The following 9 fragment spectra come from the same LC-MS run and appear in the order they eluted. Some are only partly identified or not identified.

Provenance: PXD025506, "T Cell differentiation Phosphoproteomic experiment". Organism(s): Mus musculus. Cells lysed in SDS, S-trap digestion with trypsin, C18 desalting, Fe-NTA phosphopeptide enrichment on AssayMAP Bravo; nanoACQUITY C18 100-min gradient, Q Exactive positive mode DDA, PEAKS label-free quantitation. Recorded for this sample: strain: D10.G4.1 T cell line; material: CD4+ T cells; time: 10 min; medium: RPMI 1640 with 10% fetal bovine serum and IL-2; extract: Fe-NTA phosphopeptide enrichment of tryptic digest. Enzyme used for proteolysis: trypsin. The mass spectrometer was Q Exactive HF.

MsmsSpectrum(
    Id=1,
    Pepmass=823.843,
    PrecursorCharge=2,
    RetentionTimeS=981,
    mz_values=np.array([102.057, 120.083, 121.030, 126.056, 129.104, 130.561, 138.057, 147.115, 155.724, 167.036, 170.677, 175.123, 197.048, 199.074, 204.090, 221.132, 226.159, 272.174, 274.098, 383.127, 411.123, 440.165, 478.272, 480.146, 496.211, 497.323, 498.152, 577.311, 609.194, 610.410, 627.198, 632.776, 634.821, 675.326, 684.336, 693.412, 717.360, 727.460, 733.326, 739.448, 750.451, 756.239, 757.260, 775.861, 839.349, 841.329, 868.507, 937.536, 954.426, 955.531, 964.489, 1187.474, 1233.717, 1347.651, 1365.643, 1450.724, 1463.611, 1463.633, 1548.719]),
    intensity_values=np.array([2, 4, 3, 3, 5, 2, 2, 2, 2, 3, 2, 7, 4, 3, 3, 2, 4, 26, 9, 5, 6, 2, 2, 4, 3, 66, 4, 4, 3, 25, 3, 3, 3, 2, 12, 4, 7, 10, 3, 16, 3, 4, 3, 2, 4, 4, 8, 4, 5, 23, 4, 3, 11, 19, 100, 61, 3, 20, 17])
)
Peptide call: IS(ph)DS(ph)ESEELPKPR [secure, 99%]
Labelled peaks:
* 497.323 = y4
* 272.174 = y2
* 610.410 = y5
* 955.531 = y8
* 739.448 = y6
* 868.507 = y7
* 175.123 = y1
* 634.821 = y11-H3PO4++
* 478.272 = y8++
* 102.057 = immonium E

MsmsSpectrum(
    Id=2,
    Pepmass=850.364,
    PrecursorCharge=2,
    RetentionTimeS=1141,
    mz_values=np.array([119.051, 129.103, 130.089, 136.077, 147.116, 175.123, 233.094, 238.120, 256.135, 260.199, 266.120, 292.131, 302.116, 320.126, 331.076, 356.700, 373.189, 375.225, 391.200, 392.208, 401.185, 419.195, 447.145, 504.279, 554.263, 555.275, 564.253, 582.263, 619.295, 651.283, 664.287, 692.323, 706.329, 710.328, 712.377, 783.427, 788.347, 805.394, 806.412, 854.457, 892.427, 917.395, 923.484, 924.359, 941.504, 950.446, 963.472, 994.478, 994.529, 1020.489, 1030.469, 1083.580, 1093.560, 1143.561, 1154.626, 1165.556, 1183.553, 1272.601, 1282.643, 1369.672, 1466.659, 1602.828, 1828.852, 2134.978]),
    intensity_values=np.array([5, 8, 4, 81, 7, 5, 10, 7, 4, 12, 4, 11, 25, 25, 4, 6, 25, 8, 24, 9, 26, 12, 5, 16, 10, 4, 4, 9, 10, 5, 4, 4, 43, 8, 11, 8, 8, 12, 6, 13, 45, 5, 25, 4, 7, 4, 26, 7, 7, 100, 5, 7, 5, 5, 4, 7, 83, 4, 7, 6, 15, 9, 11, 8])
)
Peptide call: YS(ph)SVYGASVSDEDLK [probable, 95%]
Labelled peaks:
* 1020.489 = y10
* 1183.553 = y11
* 136.077 = immonium Y
* 892.427 = y8
* 706.329 = y6
* 963.472 = y9
* 320.126 = b3-H3PO4
* 391.200 = int VYGA
* 419.195 = b4-H3PO4
* 260.199 = y2
* 805.394 = y7
* 292.131 = int YGA
* 619.295 = y5
* 233.094 = b2-H3PO4
* 582.263 = b5-H3PO4
* 375.225 = y3
* 129.103 = y1-H2O
* 710.328 = b7-H3PO4
* 1165.556 = y11-H2O
* 1369.672 = y13

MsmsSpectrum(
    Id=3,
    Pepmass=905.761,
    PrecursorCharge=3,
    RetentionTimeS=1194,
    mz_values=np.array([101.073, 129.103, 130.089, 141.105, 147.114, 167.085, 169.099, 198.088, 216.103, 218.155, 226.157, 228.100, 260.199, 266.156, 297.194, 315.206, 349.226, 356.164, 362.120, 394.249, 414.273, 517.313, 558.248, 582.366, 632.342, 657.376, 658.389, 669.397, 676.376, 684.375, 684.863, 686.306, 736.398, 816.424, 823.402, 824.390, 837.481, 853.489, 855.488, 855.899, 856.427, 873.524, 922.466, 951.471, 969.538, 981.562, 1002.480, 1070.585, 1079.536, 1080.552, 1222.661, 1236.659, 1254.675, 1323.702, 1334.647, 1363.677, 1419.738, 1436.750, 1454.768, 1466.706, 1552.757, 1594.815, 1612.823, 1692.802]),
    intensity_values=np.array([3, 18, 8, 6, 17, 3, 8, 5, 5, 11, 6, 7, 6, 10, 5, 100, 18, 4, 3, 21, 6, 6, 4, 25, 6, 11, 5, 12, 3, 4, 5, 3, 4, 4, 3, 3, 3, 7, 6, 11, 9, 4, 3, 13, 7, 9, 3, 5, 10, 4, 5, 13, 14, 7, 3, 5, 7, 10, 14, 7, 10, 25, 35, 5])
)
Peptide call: KPPAPPS(ph)PVQSQS(ph)PSTNWSPAVPAK [favoured, 80%]
Labelled peaks:
* 315.206 = y3
* 582.366 = y6
* 394.249 = b4
* 129.103 = y1-H2O
* 147.114 = y1
* 1236.659 = y12-H2O
* 951.471 = b9
* 669.397 = y7
* 657.376 = b7-H3PO4
* 218.155 = y2
* 1079.536 = b10
* 981.562 = b10-H3PO4
* 130.089 = y1-NH3
* 169.099 = int PA
* 414.273 = y4
* 226.157 = b2
* 141.105 = int PA-CO
* 855.488 = y8
* 297.194 = y3-H2O
* 101.073 = immonium Q

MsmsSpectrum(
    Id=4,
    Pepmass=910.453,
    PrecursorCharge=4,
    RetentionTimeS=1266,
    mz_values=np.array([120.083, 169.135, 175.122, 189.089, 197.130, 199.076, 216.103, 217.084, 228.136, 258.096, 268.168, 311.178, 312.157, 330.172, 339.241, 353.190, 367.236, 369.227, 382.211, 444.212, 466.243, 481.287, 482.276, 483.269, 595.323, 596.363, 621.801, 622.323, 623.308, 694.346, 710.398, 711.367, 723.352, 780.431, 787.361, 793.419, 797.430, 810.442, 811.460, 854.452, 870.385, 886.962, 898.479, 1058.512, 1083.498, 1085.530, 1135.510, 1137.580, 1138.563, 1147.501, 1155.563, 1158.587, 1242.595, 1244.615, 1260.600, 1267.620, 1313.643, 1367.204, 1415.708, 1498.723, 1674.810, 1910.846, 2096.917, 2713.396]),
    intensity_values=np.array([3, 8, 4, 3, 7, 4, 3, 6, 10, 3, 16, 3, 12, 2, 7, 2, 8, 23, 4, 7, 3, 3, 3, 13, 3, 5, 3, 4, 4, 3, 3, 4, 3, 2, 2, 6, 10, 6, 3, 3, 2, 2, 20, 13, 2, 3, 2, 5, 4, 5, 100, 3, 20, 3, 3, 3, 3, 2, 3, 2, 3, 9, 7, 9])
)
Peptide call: DTLNPVAVPVSS(ph)PTATKPSPANTASPC(cam)TSNINPPR [uncertain, 60%] or DTLNPVAVPVS(ph)SPTATKPSPANTASPC(cam)TSNINPPR [outside chance, 15%] or DTLNPVAVPVSSPTATKPS(ph)PANTASPC(cam)TSNINPPR [outside chance, 15%]
The fragments leave the site open.
Labelled peaks for the first candidate:
* 1155.563 = y10
* 369.227 = y3
* 898.479 = y8
* 1242.595 = y11
* 268.168 = int PVA
* 1058.512 = y9
* 483.269 = y4
* 312.157 = b3-H2O
* 797.430 = y7
* 228.136 = int LN
* 169.135 = int PV-CO
* 367.236 = int PVAV
* 444.212 = b4
* 197.130 = int PV
* 810.442 = b8
* 217.084 = b2
* 793.419 = b8-NH3
* 623.308 = b6-NH3
* 382.211 = int NPVA
* 711.367 = b7
* 199.076 = b2-H2O
* 175.122 = y1
* 622.323 = b6-H2O
* 694.346 = b7-NH3
* 621.801 = y11++
* 1260.600 = b12
* 189.089 = a2
* 710.398 = y6
* 1313.643 = y12
* 466.243 = y4-NH3
* 1415.708 = y28-H3PO4++
* 330.172 = b3

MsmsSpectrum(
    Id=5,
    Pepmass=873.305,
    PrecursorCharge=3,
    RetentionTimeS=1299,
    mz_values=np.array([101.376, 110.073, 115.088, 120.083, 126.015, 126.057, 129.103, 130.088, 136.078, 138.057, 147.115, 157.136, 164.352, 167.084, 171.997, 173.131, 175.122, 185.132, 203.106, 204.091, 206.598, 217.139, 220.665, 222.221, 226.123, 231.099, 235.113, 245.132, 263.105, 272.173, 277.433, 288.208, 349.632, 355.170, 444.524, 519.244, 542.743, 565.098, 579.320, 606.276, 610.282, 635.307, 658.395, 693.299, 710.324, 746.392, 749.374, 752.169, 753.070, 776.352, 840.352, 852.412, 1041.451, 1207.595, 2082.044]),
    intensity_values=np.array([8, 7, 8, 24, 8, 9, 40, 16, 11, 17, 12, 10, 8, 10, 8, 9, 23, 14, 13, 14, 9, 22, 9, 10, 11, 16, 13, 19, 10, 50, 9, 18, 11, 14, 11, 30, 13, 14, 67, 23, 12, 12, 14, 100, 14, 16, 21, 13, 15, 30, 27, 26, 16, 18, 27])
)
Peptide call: GVDFES(ph)DEDDDDDPFM(ox)SSSC(cam)PR [uncertain, 60%]
Labelled peaks:
* 693.299 = y6
* 272.173 = y2
* 129.103 = a2
* 519.244 = y4
* 776.352 = y7-CH4SO
* 840.352 = y7
* 120.083 = immonium F
* 606.276 = y5
* 175.122 = y1
* 542.743 = y9++

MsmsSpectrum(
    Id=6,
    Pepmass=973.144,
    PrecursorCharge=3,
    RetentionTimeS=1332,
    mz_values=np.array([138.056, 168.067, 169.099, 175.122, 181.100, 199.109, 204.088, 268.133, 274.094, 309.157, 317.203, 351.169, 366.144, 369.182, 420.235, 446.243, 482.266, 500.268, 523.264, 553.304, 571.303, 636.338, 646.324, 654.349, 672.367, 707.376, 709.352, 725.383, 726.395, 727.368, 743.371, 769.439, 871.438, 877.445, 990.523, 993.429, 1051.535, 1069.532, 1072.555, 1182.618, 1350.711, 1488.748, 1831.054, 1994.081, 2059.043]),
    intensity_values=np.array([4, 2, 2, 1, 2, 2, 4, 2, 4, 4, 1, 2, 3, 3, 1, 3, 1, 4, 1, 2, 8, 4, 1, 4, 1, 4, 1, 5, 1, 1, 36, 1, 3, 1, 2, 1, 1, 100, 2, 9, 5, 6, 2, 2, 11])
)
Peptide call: TAPTSTIAPGVVM(ox)ASS(ph)PALPTQPAEEAAR [favoured, 70%] or TAPTSTIAPGVVM(ox)AS(ph)SPALPTQPAEEAAR [outside chance, 15%]
The fragments leave the site open.
Labelled peaks for the first candidate:
* 1069.532 = y10
* 743.371 = y7
* 1182.618 = y11
* 725.383 = b8-H2O
* 1350.711 = y13
* 654.349 = b7-H2O
* 871.438 = y8
* 446.243 = y4
* 990.523 = y20-H3PO4++
* 169.099 = int AP
* 181.100 = int PT-H2O
* 199.109 = int PT
* 1051.535 = y10-H2O
* 672.367 = b7
* 175.122 = y1
* 317.203 = y3
* 646.324 = y6

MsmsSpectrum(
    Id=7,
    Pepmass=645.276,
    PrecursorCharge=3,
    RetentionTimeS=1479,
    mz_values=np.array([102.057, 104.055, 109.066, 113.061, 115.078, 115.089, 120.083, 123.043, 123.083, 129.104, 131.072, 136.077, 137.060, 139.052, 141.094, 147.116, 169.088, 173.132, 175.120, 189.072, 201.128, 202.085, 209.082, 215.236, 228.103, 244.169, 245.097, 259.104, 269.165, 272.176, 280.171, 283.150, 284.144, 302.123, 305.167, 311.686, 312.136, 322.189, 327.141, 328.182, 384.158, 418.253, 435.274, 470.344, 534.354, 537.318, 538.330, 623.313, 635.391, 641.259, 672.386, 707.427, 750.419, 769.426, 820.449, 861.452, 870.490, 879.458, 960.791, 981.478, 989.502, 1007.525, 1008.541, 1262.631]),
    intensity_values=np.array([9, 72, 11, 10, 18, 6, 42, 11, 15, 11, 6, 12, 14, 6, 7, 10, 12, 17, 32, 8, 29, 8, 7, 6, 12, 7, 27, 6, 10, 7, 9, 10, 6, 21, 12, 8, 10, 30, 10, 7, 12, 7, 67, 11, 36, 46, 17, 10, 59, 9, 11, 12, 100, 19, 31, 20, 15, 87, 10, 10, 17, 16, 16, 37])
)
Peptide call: (ac)-AMGSGGAGS(ph)EQEDTVLFR [favoured, 75%] or (ac)-AMGS(ph)GGAGSEQEDTVLFR [outside chance, 15%]
The fragments leave the site open.
Labelled peaks for the first candidate:
* 750.419 = y6
* 879.458 = y7
* 104.055 = immonium M
* 435.274 = y3
* 635.391 = y5
* 120.083 = immonium F
* 175.120 = y1
* 322.189 = y2
* 245.097 = b2
* 861.452 = y7-H2O
* 989.502 = y8-H2O
* 1007.525 = y8
* 102.057 = immonium E
* 202.085 = int GSG
* 189.072 = int MG
* 259.104 = int GSGG

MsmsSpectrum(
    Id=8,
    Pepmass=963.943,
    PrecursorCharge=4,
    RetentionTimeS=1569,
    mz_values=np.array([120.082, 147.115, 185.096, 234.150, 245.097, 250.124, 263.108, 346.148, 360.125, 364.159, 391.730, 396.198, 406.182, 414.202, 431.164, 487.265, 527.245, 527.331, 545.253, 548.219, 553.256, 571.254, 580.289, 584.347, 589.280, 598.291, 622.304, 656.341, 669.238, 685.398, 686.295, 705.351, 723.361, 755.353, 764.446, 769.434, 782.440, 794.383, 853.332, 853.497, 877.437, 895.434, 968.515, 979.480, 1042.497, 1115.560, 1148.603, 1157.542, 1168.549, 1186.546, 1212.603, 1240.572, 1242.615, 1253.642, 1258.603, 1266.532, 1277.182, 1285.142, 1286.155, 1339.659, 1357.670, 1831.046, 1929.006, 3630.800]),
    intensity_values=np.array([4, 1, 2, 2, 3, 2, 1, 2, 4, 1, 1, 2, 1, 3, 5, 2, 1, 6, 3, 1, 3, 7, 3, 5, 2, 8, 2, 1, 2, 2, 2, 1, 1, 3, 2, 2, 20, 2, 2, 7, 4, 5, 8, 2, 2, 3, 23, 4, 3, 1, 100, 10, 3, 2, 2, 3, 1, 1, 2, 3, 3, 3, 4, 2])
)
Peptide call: TS(ph)PSSFPSPSTQPPGPSWTATFDTVPM(ox)DAPTGPPVSK [uncertain, 50%] or TSPS(ph)SFPSPSTQPPGPSWTATFDTVPM(ox)DAPTGPPVSK [outside chance, 15%] or TSPSS(ph)FPSPSTQPPGPSWTATFDTVPM(ox)DAPTGPPVSK [outside chance, 10%]
The fragments leave the site open.
Labelled peaks for the first candidate:
* 1212.603 = y12
* 1148.603 = y12-CH4SO
* 782.440 = y8
* 968.515 = y10
* 598.291 = y12-NH3++
* 853.497 = y9
* 527.331 = y5
* 431.164 = int PM(ox)DA
* 584.347 = y6
* 120.082 = immonium F
* 360.125 = int PM(ox)D
* 414.202 = int PSTQ
* 245.097 = int PM(ox)
* 1115.560 = y11
* 1266.532 = b12-H2O
* 589.280 = b6-H3PO4
* 234.150 = y2
* 622.304 = int PPGPSW
* 853.332 = b8-H2O
* 764.446 = y8-H2O
* 185.096 = int PS
* 669.238 = b6-H2O
* 685.398 = y7
* 1186.546 = b12-H3PO4
* 1285.142 = y25++
* 391.730 = y8++
* 147.115 = y1
* 263.108 = int FD
* 656.341 = y13++

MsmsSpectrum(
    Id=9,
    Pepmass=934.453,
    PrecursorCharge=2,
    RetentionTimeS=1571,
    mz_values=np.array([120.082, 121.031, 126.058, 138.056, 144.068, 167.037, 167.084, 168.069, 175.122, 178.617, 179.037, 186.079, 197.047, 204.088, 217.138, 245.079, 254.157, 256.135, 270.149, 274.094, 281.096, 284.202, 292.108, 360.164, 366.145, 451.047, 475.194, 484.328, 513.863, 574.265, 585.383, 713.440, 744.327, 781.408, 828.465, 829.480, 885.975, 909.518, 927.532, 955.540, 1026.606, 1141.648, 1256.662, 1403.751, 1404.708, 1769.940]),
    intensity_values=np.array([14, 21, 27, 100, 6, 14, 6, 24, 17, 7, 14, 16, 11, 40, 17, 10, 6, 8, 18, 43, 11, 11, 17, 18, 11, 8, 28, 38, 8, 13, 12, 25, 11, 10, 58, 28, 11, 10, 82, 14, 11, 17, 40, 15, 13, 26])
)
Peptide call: SLS(ph)PFDDVVDQTPVIR [uncertain, 55%] or S(ph)LSPFDDVVDQTPVIR [uncertain, 40%]
The fragments leave the site open.
Labelled peaks for the first candidate:
* 927.532 = y8
* 828.465 = y7
* 1256.662 = y11
* 484.328 = y4
* 713.440 = y6
* 270.149 = b3-H3PO4
* 1141.648 = y10
* 175.122 = y1
* 1403.751 = y12
* 120.082 = immonium F
* 585.383 = y5
* 1026.606 = y9
* 744.327 = b7-H3PO4
* 909.518 = y8-H2O